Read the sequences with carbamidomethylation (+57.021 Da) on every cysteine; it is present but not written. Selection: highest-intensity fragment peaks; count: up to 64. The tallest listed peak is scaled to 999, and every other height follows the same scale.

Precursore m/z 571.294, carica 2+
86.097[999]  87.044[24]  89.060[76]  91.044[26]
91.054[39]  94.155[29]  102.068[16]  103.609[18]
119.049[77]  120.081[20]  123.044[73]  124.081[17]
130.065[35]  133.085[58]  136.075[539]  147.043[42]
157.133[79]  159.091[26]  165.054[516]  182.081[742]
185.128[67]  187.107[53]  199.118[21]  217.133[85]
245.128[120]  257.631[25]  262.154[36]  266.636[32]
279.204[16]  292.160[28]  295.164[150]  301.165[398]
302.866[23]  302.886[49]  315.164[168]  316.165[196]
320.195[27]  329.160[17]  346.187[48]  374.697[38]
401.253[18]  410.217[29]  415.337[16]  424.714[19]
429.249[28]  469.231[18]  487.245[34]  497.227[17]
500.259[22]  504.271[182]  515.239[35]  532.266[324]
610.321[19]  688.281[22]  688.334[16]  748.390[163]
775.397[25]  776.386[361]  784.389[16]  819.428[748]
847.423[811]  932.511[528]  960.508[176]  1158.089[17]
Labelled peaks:
86.097	Imm-L/I
120.081	Imm-F
136.075	Imm-Y
157.133	internal AL-28
159.091	Imm-W
182.081	y1
185.128	internal AL
217.133	internal PF-28
245.128	internal PF
295.164	y2
315.164	b4^2
316.165	internal PFA
329.160	b2-17
346.187	b2
429.249	internal PFAL
504.271	a3
515.239	b3-17
532.266	b3
610.321	y5
748.390	a5
776.386	b5
819.428	a6
847.423	b6
932.511	a7
960.508	b7
Match: [Delta:H(2)C(2)]-RYWPFALY
Estimated probability: 85%
Alternatives: another sequence or form (prob. 15%)
Intensity explained: 76%
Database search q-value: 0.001
From protein: Keratin-associated protein 8-1 (Krtap8-1, O08633)
Protein positions: 54-61
Taxon: Mus musculus
Precursor neutral mass: 1140.573 Da
Order not shown by the fragments: R1-Y2

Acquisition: The sample was prepared from Mus musculus. Recorded for this sample: treatment: anti-MCCA antibody pull-down. Cleavage enzyme: trypsin. Instrument and fragmentation method: Q Exactive, HCD.